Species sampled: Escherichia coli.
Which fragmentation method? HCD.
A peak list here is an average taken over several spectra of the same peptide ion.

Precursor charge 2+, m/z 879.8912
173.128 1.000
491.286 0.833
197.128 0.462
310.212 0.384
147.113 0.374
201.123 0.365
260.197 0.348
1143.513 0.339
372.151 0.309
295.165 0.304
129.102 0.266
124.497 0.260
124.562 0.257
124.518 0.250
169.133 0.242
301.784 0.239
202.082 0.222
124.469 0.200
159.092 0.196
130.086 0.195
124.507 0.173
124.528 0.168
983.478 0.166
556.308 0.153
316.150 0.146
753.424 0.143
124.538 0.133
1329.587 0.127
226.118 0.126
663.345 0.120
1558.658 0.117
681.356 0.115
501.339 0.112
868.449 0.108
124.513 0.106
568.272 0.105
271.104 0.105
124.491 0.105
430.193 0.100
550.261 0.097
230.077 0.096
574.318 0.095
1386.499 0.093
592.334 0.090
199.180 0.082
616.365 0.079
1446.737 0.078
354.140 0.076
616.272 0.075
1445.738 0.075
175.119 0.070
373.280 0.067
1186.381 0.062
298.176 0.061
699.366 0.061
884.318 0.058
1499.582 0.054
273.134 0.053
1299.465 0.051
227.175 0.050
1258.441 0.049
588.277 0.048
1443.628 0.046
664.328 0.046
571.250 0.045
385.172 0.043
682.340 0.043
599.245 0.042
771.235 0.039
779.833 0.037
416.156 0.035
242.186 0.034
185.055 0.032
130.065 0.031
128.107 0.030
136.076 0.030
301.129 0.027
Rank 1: TVDNWC(cam)DDHDQILK - near certain
PTMs: carbamidomethylation on C6 | Calculated monoisotopic mass: 1757.7679 Da | Bond coverage: 12 of 13 | Protein: Exu regulon transcriptional regulator (exuR, P0ACL2) | Residues: 187-200
Explained peaks: 129.102 y_1-H2O, 130.086 y_1-NH3, 147.113 y_1, 159.092 immonium W, 173.128 a_2, 201.123 b_2, 242.186 y_2-H2O, 260.197 y_2, 316.150 b_3, 373.280 y_3, 416.156 internal-DNW, 430.193 b_4, 501.339 y_4, 588.277 a_5, 599.245 b_5-NH3, 616.272 b_5, 616.365 y_5, 753.424 y_6, 779.833 y_12++, 868.449 y_7, 983.478 y_8, 1143.513 y_9, 1258.441 b_10, 1329.587 y_10, 1386.499 b_11, 1443.628 y_11, 1499.582 b_12, 1558.658 y_12